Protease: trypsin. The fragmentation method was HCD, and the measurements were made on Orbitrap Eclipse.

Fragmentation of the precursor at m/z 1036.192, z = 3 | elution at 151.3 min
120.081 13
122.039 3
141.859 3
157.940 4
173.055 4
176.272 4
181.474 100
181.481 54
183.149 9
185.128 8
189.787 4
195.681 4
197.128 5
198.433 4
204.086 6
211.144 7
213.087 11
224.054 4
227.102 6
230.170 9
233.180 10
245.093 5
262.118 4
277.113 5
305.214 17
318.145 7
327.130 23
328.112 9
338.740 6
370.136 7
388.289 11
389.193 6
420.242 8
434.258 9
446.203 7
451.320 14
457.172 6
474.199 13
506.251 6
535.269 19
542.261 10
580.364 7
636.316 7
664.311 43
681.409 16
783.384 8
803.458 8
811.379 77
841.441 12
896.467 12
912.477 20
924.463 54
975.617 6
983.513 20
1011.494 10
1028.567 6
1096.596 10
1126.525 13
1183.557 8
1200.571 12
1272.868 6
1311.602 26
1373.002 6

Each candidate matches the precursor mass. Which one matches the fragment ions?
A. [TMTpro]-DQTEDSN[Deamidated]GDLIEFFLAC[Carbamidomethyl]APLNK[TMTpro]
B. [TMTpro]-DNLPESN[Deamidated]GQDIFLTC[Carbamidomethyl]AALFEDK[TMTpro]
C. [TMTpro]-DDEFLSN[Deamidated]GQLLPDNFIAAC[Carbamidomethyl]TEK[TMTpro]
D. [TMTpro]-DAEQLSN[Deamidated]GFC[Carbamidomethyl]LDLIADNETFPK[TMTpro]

[TMTpro]-DDEFLSN[Deamidated]GQLLPDNFIAAC[Carbamidomethyl]TEK[TMTpro], candidate C. Matched b and y ion counts: 2 for A, 2 for B, 15 for C and 2 for D.

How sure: 99%
Assignments: imm(F) at 120.08, int N[Deamidated]G at 173.06, int LP-CO at 183.15, int IA at 185.13, int LP at 211.14, int PD at 213.09, int NF at 262.12, tag ion at 305.21, int PDN at 327.13, b1 at 420.24, y1 at 451.32, int PDNF at 474.20, b2 at 535.27, y2 at 580.36, a3 at 636.32, b3 at 664.31, y3 at 681.41, a4 at 783.38, b4 at 811.38, y4 at 841.44, a5 at 896.47, y5 at 912.48, b5 at 924.46, y6 at 983.51, b6 at 1011.49, y7 at 1096.60, b7 at 1126.53, b9 at 1311.60